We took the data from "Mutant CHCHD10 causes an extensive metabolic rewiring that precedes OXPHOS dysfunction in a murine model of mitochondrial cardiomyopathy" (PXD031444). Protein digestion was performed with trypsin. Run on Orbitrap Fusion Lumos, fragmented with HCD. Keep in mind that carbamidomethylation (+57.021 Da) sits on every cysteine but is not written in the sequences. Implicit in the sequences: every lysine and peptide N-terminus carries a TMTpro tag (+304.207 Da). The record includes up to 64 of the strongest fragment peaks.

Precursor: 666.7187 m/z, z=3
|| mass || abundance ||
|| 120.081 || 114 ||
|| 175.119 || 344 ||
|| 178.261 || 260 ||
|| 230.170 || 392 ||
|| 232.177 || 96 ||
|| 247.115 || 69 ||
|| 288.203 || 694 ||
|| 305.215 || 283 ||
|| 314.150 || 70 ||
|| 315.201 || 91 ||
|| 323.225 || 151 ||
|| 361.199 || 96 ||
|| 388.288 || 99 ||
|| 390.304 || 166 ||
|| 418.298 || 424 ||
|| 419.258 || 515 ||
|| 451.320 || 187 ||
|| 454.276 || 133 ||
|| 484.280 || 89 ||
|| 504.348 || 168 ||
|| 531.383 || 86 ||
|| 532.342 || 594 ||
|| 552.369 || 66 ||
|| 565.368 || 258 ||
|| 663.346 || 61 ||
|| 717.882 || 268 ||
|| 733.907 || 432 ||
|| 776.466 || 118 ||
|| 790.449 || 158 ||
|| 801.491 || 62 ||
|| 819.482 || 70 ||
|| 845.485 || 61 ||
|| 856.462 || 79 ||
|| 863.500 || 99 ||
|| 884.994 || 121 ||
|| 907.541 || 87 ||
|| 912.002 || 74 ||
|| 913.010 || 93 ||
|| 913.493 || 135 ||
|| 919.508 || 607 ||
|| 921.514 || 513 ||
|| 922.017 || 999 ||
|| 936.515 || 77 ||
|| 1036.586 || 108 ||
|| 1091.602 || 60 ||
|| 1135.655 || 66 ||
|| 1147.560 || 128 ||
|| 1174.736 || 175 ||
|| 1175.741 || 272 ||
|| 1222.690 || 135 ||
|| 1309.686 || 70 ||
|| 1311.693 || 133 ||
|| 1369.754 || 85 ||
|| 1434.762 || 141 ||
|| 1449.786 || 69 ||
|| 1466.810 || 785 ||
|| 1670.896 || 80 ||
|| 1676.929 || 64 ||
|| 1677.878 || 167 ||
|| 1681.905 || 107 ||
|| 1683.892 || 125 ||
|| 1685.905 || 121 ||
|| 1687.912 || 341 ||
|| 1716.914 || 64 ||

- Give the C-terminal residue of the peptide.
  R (arginine).

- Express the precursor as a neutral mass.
  The neutral mass is 1997.134 Da, from (m/z − 1.00728) × 3.

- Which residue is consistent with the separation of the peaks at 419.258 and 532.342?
  The observed gap, 113.084, agrees with the residue mass of leucine or isoleucine (L/I), 113.084.

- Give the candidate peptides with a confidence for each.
  NLPFSVENKWR (confident, 99%)

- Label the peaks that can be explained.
  y_1 = 175.119 | y_2 = 361.199 | y_4 = 907.541 | y_4 2+ = 454.276 | y_5 = 1036.586 | y_6 = 1135.655 | y_7 = 1222.690 | y_8 = 1369.754 | y_9 = 1466.810 | y_9 2+ = 733.907 | y_10 2+ = 790.449 | b_1 = 419.258 | b_2 = 532.342 | b_4 = 776.466 | b_5 = 863.500 | b_7 = 1091.602 | b_9 2+ = 819.482 | y_9-NH3 = 1449.786 | b_5-H2O = 845.485 | a_2 = 504.348 | immonium F = 120.081 | tag ion = 305.215

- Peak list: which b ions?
  b1, b2, b4, b5, b7 and b9.

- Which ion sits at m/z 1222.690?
  m/z 1222.690 is assigned as y_7, that is, the last 7 residues (SVENKWR), charge 1+.

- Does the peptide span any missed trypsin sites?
  missed=1; after K9.